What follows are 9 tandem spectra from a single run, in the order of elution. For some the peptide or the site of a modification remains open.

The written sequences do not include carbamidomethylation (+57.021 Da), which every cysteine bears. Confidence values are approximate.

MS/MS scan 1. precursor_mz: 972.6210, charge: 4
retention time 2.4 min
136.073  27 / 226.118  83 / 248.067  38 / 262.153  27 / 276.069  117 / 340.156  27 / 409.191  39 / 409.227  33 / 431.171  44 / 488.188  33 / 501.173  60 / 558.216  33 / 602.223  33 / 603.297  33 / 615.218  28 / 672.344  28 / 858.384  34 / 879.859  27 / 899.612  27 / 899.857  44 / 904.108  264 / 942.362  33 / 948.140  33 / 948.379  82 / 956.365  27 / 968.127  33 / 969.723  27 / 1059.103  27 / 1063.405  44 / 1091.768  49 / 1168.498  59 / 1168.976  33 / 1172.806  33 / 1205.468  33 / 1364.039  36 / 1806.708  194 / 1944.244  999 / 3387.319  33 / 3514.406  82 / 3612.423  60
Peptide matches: none found

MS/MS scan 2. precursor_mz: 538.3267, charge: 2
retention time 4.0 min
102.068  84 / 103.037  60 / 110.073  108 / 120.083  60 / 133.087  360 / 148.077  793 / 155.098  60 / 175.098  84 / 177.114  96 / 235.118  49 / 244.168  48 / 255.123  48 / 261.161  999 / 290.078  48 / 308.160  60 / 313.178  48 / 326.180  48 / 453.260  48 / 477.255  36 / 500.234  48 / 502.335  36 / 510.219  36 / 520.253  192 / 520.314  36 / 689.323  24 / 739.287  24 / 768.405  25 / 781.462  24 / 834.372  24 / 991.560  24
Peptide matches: {"FSLQRRLR": "unlikely"}
Marked peaks:
- 120.08: F immonium

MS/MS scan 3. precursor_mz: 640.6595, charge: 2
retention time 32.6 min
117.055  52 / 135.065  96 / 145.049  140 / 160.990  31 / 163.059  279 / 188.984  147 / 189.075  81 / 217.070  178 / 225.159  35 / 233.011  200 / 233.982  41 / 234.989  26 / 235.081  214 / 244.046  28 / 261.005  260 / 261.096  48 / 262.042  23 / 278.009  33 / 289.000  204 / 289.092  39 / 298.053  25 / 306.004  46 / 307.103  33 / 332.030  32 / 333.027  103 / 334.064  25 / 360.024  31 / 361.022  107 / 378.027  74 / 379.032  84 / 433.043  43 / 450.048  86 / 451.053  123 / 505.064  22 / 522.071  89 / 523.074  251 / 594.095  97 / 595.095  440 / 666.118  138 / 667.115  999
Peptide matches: unidentified

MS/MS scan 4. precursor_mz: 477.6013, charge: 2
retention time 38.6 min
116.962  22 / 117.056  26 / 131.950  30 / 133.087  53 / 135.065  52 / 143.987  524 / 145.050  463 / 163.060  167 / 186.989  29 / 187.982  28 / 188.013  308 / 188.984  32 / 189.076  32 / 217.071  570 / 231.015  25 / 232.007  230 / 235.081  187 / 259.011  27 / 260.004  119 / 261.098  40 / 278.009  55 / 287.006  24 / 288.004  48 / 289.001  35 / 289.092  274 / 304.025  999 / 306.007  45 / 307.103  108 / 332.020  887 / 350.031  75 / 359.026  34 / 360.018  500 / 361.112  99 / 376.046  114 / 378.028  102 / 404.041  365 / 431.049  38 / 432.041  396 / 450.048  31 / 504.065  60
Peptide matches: none found

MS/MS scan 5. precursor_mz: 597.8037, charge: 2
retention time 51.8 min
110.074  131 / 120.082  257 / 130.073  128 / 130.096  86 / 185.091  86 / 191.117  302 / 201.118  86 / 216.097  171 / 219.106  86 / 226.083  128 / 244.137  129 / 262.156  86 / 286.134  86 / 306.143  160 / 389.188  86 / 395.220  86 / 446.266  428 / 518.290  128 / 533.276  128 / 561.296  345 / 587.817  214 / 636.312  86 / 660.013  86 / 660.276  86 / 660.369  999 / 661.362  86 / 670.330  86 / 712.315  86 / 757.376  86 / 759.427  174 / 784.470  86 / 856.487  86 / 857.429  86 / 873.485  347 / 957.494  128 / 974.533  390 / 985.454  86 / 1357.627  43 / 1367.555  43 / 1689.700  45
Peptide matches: not identified

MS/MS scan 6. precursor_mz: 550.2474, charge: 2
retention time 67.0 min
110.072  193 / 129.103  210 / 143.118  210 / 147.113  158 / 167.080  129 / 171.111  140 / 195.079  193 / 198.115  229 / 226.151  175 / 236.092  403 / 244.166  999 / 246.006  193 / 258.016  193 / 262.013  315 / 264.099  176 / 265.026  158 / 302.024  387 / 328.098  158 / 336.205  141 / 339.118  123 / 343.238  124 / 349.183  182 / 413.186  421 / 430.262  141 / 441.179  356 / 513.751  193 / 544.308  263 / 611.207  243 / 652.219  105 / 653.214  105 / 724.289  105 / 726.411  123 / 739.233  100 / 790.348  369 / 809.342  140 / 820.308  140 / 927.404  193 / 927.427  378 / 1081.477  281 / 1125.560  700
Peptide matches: {"QM(ox)S(ph)INSVPK": "probable"}
Marked peaks:
- 129.10: y1-H2O
- 147.11: y1
- 244.17: y2
- 343.24: y3
- 430.26: y4
- 544.31: y5
- 652.22: b5-H2O
- 726.41: y7-H3PO4

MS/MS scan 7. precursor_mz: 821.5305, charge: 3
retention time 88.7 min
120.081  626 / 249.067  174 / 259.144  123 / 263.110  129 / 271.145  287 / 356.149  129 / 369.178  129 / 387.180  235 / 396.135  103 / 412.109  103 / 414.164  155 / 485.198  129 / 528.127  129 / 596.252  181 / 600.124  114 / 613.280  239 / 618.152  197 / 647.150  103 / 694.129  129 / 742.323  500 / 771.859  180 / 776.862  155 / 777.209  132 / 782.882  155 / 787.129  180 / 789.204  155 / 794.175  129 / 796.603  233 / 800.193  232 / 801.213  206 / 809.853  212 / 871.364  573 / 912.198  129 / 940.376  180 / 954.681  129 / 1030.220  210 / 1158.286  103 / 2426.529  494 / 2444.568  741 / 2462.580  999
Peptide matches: unknown

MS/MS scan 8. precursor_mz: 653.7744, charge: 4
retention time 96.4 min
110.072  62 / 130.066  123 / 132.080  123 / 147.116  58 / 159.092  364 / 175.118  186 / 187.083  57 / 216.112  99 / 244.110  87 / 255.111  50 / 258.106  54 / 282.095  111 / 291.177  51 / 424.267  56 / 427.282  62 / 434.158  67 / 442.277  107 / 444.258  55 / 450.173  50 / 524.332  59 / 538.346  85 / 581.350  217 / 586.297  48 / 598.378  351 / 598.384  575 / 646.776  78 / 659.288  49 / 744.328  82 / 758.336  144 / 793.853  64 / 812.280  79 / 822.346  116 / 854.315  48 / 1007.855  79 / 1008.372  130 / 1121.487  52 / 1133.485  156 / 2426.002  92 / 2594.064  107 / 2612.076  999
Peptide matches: not identified

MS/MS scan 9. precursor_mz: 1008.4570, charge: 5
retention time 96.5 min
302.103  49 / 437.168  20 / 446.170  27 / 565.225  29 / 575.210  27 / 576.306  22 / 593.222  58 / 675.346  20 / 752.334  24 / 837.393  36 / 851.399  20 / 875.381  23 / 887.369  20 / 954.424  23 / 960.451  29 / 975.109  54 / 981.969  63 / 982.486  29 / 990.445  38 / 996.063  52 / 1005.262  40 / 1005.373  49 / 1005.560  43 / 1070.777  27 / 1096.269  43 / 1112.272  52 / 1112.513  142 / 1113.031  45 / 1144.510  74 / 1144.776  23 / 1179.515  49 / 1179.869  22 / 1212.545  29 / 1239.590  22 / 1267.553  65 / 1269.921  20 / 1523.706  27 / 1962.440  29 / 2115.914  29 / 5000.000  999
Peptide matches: none found

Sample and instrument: The study asks how after-ripening, which reduces grain dormancy, changes phosphosignaling in barley embryos during water imbibition. Freshly harvested and after-ripened half-grains were imbibed for 0, 1, 3 and 10 h, and the phosphoproteomes of the dissected embryos were compared. Peptides were generated by digestion with trypsin. Measured on TripleTOF 5600.